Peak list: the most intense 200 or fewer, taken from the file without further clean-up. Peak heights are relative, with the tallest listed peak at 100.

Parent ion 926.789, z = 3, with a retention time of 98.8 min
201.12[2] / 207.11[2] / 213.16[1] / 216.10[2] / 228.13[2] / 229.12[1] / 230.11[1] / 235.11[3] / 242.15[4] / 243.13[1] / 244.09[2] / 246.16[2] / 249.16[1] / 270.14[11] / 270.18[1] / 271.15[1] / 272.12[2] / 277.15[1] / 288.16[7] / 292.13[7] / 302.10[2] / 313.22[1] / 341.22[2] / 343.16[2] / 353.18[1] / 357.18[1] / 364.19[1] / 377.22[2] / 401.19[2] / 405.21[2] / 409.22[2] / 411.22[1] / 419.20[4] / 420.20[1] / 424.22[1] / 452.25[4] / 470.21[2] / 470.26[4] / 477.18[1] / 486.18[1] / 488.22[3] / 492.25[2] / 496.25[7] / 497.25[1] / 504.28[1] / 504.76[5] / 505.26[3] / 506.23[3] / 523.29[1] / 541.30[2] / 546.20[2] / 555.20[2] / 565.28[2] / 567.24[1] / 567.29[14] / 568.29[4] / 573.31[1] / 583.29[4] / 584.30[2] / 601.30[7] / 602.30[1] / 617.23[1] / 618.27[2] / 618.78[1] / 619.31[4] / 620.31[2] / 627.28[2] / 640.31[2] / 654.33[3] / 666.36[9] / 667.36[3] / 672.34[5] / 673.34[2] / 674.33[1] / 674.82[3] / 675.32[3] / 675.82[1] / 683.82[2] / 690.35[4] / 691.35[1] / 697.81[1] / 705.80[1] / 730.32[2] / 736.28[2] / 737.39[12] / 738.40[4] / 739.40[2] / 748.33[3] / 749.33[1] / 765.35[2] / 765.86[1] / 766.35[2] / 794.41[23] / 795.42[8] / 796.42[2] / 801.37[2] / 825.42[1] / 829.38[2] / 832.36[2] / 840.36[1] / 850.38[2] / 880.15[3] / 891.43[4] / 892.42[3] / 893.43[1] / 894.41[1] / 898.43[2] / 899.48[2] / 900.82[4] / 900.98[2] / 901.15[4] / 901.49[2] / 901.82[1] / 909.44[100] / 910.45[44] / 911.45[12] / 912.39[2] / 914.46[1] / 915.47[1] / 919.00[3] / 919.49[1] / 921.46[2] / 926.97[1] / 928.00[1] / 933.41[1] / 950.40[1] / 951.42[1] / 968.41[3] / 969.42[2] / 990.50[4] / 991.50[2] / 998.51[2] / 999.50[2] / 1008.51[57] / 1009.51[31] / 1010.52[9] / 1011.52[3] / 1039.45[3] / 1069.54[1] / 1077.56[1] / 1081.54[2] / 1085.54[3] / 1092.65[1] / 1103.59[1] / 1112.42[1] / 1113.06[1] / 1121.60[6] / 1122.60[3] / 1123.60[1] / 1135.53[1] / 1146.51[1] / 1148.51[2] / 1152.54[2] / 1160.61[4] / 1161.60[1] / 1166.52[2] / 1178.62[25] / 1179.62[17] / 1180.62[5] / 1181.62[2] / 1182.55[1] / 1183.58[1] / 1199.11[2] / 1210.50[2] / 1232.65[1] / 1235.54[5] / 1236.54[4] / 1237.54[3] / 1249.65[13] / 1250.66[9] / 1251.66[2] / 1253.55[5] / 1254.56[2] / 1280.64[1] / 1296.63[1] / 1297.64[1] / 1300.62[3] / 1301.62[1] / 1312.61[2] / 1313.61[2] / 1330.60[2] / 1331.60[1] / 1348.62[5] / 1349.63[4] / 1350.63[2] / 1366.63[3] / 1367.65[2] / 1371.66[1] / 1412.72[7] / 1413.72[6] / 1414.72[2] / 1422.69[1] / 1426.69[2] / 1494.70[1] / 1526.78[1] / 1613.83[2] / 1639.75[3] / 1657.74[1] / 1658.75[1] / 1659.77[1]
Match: STVMSLAC[Carbamidomethyl]TSQSLYAGLVN[Deamidated]GAVASYAR (prob. 99%)
PTMs: carbamidomethylation on C8 and deamidation on N19
Calculated monoisotopic mass: 2777.3364 Da
Source protein: Rho guanine nucleotide exchange factor 10 (ARHGEF10, O15013)
Species: Homo sapiens
Observed mass: 2777.345 Da
Residues whose order the peaks leave open: S1-V3, T9-Q11, A26-R27
Matched peaks: internal TV at 201.12, internal YA-CO at 207.11, internal LV at 213.16, internal SQ at 216.10, internal GAV at 228.13, internal YA at 235.11, internal AGL at 242.15, internal N[Deamidated]GA at 244.09, y2 at 246.16, internal LY-CO at 249.16, b3-H2O at 270.14, internal GLV at 270.18, b3-H2O M+1 at 271.15, internal VN[Deamidated]G at 272.12, internal LY at 277.15, b3 at 288.16, internal YAG at 292.13, internal AGLV at 341.22, internal VN[Deamidated]GA at 343.16, internal SLY at 364.19, b4-H2O at 401.19, internal LYAG at 405.21, y3 at 409.22, b4 at 419.20, b4 M+1 at 420.20, internal C[Carbamidomethyl]TSQ at 477.18, b5-H2O at 488.22, internal QSLY at 492.25, y4 at 496.25, y4 M+1 at 497.25, y10++ at 504.76, y10++ M+1 at 505.26, b5 at 506.23, y5 at 567.29, y5 M+1 at 568.29, b6-H2O at 601.30, b6-H2O M+1 at 602.30, b6 at 619.31, b6 M+1 at 620.31, y6 at 666.36, y6 M+1 at 667.36, b7-H2O at 672.34, b7-H2O M+1 at 673.34, b7 at 690.35, b7 M+1 at 691.35, y7 at 737.39, y7 M+1 at 738.40, y7 M+2 at 739.40, y8 at 794.41, y8 M+1 at 795.42, y8 M+2 at 796.42, b8-H2O at 832.36, b8 at 850.38, y9-H2O at 891.43, y9-NH3 at 892.42, y9-NH3 M+1 at 893.43, y9 at 909.44, y9 M+1 at 910.45, y9 M+2 at 911.45, b9-H2O at 933.41, y10-H2O at 990.50, y10 at 1008.51, y10 M+1 at 1009.51, y10 M+2 at 1010.52, y10 M+3 at 1011.52, y11-H2O at 1103.59, y11 at 1121.60, y11 M+1 at 1122.60, b11-H2O at 1148.51, y12-H2O at 1160.61, b11 at 1166.52, y12 at 1178.62, y12 M+1 at 1179.62, y12 M+2 at 1180.62, y12 M+3 at 1181.62, b12-H2O at 1235.54, b12-H2O M+1 at 1236.54, b12-H2O M+2 at 1237.54, y13 at 1249.65, y13 M+1 at 1250.66, y13 M+2 at 1251.66, b12 at 1253.55, b12 M+1 at 1254.56, b13-H2O at 1348.62, b13-H2O M+1 at 1349.63, b13-H2O M+2 at 1350.63, b13 at 1366.63, y14 at 1412.72, y14 M+1 at 1413.72, y14 M+2 at 1414.72, b16-H2O at 1639.75

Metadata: Sample origin: Homo sapiens. Proteins were digested with trypsin. Fragmentation method: HCD.